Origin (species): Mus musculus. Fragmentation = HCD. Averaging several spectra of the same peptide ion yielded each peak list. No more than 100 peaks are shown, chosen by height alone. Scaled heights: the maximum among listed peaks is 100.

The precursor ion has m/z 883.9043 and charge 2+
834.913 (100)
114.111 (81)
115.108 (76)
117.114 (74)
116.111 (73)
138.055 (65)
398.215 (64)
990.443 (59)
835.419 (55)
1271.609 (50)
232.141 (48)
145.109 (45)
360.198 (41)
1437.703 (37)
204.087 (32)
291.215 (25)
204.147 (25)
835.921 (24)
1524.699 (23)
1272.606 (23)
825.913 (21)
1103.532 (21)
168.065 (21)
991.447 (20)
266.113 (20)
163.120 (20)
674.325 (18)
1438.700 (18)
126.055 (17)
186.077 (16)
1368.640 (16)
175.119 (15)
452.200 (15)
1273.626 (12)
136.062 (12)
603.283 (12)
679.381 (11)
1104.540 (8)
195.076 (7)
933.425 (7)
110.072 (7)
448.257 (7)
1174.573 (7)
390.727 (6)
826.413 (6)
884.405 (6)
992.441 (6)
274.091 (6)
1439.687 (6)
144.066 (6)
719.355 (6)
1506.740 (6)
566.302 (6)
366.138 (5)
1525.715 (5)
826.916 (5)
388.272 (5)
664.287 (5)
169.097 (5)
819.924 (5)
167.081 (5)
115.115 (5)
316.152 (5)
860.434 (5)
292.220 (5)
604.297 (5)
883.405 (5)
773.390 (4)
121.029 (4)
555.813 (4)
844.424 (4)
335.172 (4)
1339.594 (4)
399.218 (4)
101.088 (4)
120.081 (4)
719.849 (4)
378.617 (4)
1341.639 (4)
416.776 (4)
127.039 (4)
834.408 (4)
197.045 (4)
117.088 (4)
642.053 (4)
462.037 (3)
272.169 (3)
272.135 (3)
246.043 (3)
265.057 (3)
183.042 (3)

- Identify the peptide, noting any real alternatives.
  1) [iTRAQ4plex]-SPS[Phospho]PAIGC[Carbamidomethyl]VAGADANR: confident

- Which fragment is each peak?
  175.119 -> y1, 360.198 -> y3, 603.283 -> y6, 674.325 -> y7, 773.390 -> y8, 933.425 -> y9, 990.443 -> y10, 1103.532 -> y11, 1174.573 -> y12, 1271.609 -> y13, 232.141 -> b1, 664.287 -> b5, 272.135 -> y2-NH3, 1437.703 -> y15-H3PO4, 719.355 -> y15-H3PO4++, 398.215 -> b3-H3PO4, 566.302 -> b5-H3PO4, 679.381 -> b6-H3PO4, 204.147 -> a1, 834.913 -> parent-H3PO4++, 169.097 -> int PA, 265.057 -> int PS[Phospho], 145.109 -> intact tag, 114.111 -> reporter ion, 115.108 -> reporter ion, 115.115 -> reporter ion, 116.111 -> reporter ion, 117.114 -> reporter ion, 399.218 -> b3-H3PO4 M+1, 604.297 -> y6 M+1, 719.849 -> y15-H3PO4++ M+1, 835.419 -> parent-H3PO4++ M+1, 835.921 -> parent-H3PO4++ M+2, 991.447 -> y10 M+1, 992.441 -> y10 M+2, 1104.540 -> y11 M+1, 1272.606 -> y13 M+1, 1273.626 -> y13 M+2, 1438.700 -> y15-H3PO4 M+1, 1439.687 -> y15-H3PO4 M+2